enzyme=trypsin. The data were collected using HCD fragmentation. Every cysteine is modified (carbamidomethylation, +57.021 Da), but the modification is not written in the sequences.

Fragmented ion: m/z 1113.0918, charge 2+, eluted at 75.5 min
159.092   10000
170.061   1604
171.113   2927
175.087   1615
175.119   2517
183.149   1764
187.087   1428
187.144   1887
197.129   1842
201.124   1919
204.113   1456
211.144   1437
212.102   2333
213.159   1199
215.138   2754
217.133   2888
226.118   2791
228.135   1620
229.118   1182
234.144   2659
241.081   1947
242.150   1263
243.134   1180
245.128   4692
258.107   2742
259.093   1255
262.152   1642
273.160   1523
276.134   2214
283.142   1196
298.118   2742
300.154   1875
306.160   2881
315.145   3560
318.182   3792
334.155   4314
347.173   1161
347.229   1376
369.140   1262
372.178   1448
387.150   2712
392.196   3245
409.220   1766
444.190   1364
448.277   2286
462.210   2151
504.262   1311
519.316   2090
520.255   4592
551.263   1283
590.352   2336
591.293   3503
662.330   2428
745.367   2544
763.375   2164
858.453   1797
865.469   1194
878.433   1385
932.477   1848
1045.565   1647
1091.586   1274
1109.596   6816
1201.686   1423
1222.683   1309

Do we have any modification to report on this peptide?
No modification to report.

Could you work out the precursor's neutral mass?
It comes to 2224.169 Da, via (m/z − 1.00728) × 2.

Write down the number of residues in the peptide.
It contains 19 residues.

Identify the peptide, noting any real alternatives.
GIFWQEEIIPFFQAATLSK
Match confidence: 0.90

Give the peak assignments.
159.092  immonium W
171.113  b2
234.144  y2
318.182  b3
347.173  FQA internal
347.229  y3
369.140  QEE-H2O internal
372.178  EEI internal
387.150  QEE internal
392.196  PFF internal
444.190  WQE internal
448.277  y4
462.210  FWQ internal
504.262  b4
519.316  y5
520.255  PFFQ internal
590.352  y6
591.293  PFFQA internal
662.330  PFFQAA internal
865.469  y8
1091.586  y10-H2O
1109.596  y10
1222.683  y11

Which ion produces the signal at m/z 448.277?
The peak at m/z 448.277 is y4: the last 4 residues (TLSK), charge 1+.